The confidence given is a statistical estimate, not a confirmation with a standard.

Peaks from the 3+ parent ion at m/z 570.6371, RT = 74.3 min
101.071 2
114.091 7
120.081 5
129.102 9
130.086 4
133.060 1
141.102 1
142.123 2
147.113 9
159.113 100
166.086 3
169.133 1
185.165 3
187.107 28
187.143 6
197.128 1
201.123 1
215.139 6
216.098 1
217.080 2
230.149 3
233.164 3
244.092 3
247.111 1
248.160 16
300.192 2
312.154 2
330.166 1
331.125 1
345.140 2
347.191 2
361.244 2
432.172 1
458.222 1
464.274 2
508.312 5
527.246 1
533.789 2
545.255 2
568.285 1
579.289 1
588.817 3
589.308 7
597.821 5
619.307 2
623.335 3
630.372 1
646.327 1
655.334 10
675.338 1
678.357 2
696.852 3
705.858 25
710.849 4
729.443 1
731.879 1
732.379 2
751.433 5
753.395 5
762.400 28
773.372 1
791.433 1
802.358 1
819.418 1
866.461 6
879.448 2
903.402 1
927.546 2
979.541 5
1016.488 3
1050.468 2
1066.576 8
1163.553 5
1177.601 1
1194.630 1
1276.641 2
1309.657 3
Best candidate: SVLTDQSLDKDFITK
Estimated probability: 99%
Other contenders: -
PTMs: none; Monoisotopic mass: 1708.8883 Da; Mass error: +0.7 ppm; Intensity explained: 85%; Backbone bonds with an ion: 13 of 14; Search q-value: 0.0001; Observed mass: 1708.889 Da
Assigned peaks: 159.113 a2 | 187.107 b2 | 762.400 y13++ | 705.858 y12++ | 248.160 y2 | 655.334 y11++ | 147.113 y1 | 129.102 y1-H2O | 1066.576 y9 | 589.308 y10-NH3++ | 215.139 internal LT | 187.143 internal LT-CO | 866.461 y7 | 753.395 y13-H2O++ | 979.541 y8 | 597.821 y10++ | 508.312 y4 | 751.433 y6 | 120.081 F immonium | 130.086 y1-NH3 | 230.149 y2-H2O | 588.817 y10-H2O++ | 1309.657 y11 | 244.092 internal DQ | 623.335 y5 | 696.852 y12-H2O++ | 361.244 y3 | 101.071 Q immonium | 732.379 b13++ isotope | 300.192 b3 | 312.154 internal LTD-H2O | 345.140 internal TDQ | 217.080 internal TD | 533.789 y9++ | 731.879 b13++ | 1177.601 y10-NH3 | 197.128 internal LT-H2O | 675.338 b12++ | 646.327 y11-H2O++ | 330.166 internal LTD | 432.172 internal TDQS | 1194.630 y10 | 201.123 internal SL | 216.098 internal QS | 458.222 internal LTDQ | 331.125 internal DQS

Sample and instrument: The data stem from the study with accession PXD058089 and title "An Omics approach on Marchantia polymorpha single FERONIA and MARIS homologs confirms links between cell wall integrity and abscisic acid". The sample analysed here came from Marchantia polymorpha. Experimental condition: run type: fraction series; material: thallus with rhizoids; pooled conditions: Tak-1, Tak-2, Mpfer-1, Mpmri-1; extract: strong cation exchange fractionation; fraction: SCX fraction 7. The proteins had been digested by trypsin. Setup: Q Exactive Plus, HCD.